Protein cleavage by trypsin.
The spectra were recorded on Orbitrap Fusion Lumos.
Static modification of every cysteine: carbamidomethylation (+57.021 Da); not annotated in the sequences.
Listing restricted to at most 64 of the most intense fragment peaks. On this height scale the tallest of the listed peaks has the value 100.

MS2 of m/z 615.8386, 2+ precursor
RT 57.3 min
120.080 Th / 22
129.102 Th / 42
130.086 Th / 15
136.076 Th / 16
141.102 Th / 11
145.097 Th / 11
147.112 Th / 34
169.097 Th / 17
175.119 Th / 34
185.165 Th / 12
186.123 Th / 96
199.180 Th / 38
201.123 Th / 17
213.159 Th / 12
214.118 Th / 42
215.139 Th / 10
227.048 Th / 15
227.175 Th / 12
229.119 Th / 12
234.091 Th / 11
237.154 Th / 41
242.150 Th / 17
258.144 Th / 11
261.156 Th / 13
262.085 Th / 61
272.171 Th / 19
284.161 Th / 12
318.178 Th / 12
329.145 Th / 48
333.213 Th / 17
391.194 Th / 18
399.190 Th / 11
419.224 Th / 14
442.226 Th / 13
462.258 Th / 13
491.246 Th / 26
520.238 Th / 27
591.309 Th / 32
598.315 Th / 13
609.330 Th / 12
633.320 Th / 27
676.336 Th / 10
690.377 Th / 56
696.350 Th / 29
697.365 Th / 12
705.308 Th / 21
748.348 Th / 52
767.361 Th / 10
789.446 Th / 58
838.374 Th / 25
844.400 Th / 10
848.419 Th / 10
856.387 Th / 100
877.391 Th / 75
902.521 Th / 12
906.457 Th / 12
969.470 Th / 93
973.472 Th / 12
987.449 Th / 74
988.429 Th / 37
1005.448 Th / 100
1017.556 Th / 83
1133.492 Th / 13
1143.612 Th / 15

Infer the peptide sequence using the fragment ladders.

Converting the precursor at m/z 615.8386 (2+) to neutral mass gives 1229.663 Da.

The y ions, taken from the C-terminus, build up from water plus a proton (19.018):
y1 147.112: +128.094 = K
y2 261.156: +114.044 = N
y3 318.178: +57.022 = G
y4 419.224: +101.046 = T
y6 591.309: +172.085 = a gap (could be A + T, in either order)
y7 690.377: +99.068 = V
y8 789.446: +99.069 = V
y10 1017.556: +228.110 = a gap (could be D + L/I, or E + V, or M + P, in either order)
Remaining mass between the last y ion and MH+: 213.11 = a gap (could be G + R, or N + V, in either order)

b series, read from the N-terminus, starting from a proton (1.007):
b2 214.118: +213.111 = a gap (could be G + R, or N + V, in either order)
b3 329.145: +115.027 = D
b4 442.226: +113.081 = L/I

These singly charged ions give only part of the sequence: [gap 213.111]DLVV[gap 172.085]TGNK. L is written for L/I.

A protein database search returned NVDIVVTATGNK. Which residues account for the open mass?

213.111 Da is NV, whose residues add up to 213.111.
172.085 Da is TA, whose residues add up to 172.085.
The whole peptide comes to 1229.662 Da, against 1229.663 measured.

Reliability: 99%
Explained peaks: 186.12 [a2]; 1017.56 [y10]; 789.45 [y8]; 690.38 [y7]; 329.15 [b3]; 129.10 [y1-H2O]; 214.12 [b2]; 147.11 [y1]; 591.31 [y6]; 130.09 [y1-NH3]; 419.22 [y4]; 261.16 [y2]; 442.23 [b4]; 318.18 [y3]
Likely interfering peptide: TCICSFESVK, 2+, precursor 615.78. Ions: 262.09 [b2]; 333.21 [y3]; 462.26 [y4]; 856.39 [y7]; 969.47 [y8]